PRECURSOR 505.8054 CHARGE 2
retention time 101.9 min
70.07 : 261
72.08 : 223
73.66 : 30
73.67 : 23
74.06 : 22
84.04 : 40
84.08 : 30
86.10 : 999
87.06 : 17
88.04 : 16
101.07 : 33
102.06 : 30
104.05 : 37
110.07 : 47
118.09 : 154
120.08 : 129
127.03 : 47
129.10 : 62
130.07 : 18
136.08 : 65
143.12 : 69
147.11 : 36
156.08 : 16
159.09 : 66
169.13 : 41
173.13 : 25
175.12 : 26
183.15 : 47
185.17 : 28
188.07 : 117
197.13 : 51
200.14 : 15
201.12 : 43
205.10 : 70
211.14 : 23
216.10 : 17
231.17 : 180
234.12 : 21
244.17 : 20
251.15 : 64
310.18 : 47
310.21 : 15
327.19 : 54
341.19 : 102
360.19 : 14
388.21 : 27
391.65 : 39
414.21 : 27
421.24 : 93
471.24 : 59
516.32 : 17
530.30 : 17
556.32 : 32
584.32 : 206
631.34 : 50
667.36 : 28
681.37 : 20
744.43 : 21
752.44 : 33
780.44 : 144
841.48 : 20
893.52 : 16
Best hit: IHYGLPVLV (0.99)
Formula: C50H79N11O11 | Theoretical neutral mass: 1009.5961 Da | Explained intensity: 65% | Bond coverage: 7 of 8 | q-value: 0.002 | Peptide ends: one end was not made by the enzyme
Peak labels: 86.10 is imm(L/I); 70.07 is imm(P); 72.08 is imm(V); 584.32 is b5; 231.17 is y2; 118.09 is y1; 780.44 is b7; 341.19 is b6++; 136.08 is imm(Y); 251.15 is b2; 471.24 is b4; 197.13 is internal-PV; 183.15 is internal-LP-CO; 110.07 is imm(H); 169.13 is internal-PV-CO; 752.44 is a7; 556.32 is a5; 414.21 is b3; 211.14 is internal-LP; 681.37 is b6; 893.52 is b8; 310.21 is internal-LPV

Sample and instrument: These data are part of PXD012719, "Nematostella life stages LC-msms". The analysed material came from Nematostella vectensis. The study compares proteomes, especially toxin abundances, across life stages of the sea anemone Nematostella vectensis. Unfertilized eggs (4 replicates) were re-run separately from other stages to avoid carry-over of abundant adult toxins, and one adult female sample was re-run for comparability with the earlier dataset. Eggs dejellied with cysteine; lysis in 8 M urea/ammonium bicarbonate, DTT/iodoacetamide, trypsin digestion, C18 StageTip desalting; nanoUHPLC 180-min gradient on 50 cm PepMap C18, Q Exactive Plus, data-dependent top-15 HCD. Protease used: trypsin. How were the ions fragmented? By HCD.